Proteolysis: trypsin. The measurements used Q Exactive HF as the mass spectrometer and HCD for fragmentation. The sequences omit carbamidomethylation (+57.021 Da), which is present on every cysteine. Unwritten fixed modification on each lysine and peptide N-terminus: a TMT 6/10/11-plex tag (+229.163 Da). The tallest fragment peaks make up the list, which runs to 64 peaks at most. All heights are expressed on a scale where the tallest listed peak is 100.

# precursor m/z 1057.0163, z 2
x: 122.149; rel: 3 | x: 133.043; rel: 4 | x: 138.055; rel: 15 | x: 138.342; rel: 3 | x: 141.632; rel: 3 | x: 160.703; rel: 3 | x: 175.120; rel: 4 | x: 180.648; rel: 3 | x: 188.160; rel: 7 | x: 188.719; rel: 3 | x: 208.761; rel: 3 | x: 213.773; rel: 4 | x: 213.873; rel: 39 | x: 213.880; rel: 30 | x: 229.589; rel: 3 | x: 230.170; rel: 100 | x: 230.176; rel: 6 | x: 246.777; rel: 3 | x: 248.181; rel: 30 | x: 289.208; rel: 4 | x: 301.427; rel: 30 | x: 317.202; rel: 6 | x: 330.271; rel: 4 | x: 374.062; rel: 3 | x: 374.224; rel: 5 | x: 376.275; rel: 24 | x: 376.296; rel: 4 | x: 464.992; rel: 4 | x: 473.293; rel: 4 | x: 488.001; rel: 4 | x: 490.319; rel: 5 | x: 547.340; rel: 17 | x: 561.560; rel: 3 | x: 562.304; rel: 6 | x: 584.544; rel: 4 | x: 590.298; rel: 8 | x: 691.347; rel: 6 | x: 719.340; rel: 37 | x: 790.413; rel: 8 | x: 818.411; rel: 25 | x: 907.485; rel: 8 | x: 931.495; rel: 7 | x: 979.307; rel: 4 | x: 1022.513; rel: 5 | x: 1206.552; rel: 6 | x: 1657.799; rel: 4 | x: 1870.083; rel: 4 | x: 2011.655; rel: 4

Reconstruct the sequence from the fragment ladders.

The precursor is at m/z 1057.0163, its charge is 2+, and its neutral mass is 2112.018 Da.

y series from the C-terminal end, starting value H2O + H+ (19.018):
y1 376.275: +357.257 = K(+229.16)
y2 490.319: +114.044 = N
y3 547.340: +57.021 = G
y? 907.485: +360.145 = an open gap
y? 1022.513: +115.028 = D
Gap between the last y ion and the whole peptide (MH+): 1090.51 = an open gap

b series, reading in from the N-terminus, initial value a proton (1.007):
b1 317.202: +316.195 = S with the terminal +229.16
b2 374.224: +57.022 = G
b4 590.298: +216.074 = a mass that would fit D + T, or E + S
b5 719.340: +129.042 = E
b6 818.411: +99.071 = V
b7 931.495: +113.084 = L/I
b9 1206.552: +275.057 = a mass that would fit C(+57.02) + D

Joining the ladders at b 931.495 and y 1022.513: 160.02 = C(+57.02)

So far the sequence reads SG[216.074]EVLCD[360.145]GNK, with masses in place of the unread parts. Leu and Ile weigh the same, so both are written L.

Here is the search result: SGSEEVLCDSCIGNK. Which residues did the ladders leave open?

216.074 = SE (calculated 216.075)
360.145 = SC(+57.02)I (calculated 360.147)
Peptide mass: 2112.023 Da (calculated).

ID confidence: 99%
Marked peaks: 376.275 -> y1; 490.319 -> y2; 547.340 -> y3; 907.485 -> y6; 1022.513 -> y7; 317.202 -> b1; 374.224 -> b2; 590.298 -> b4; 719.340 -> b5; 818.411 -> b6; 931.495 -> b7; 1206.552 -> b9; 473.293 -> y2-NH3; 289.208 -> a1; 562.304 -> a4; 691.347 -> a5; 790.413 -> a6; 133.043 -> imm(C(cam)); 230.170 -> tag ion